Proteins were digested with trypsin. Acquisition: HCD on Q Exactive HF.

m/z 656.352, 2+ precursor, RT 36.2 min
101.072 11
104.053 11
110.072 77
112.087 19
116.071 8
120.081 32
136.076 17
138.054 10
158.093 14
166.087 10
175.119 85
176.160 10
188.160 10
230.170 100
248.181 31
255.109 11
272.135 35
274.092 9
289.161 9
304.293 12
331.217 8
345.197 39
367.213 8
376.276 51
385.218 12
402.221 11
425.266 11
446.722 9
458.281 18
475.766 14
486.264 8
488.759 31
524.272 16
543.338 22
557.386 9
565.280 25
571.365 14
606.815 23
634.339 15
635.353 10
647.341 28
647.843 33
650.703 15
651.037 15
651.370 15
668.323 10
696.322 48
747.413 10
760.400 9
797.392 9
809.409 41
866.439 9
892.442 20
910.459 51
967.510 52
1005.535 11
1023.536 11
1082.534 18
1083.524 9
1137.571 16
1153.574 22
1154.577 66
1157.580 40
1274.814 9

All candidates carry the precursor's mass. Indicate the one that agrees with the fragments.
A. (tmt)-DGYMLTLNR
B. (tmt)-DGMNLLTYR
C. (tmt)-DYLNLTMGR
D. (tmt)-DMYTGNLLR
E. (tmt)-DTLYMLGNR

Answer A: (tmt)-DGYMLTLNR. Match counts for b and y ions: 12 for A, 6 for B, 5 for C, 4 for D and 7 for E.

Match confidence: confident
Fragment assignments: y1 +R (175.119); y2 +N (289.161); y6 (747.413); y8 +GY (967.510); b1 +(tmt)-D (345.197); b2 +G (402.221); b3 +Y (565.280); b4 +M (696.322); b5 +L (809.409); b6 +T (910.459); b7 +L (1023.536); b8 +N (1137.571); y1-NH3 (158.093); y2-NH3 (272.135); y3-NH3 (385.218); y4-NH3 (486.264); b6-H2O (892.442); b7-H2O (1005.535); a4 (668.323); precursor-H2O++ (647.341); precursor-NH3++ (647.843); immonium M (104.053); immonium R-NH3 (112.087); immonium Y (136.076); intact tag (230.170)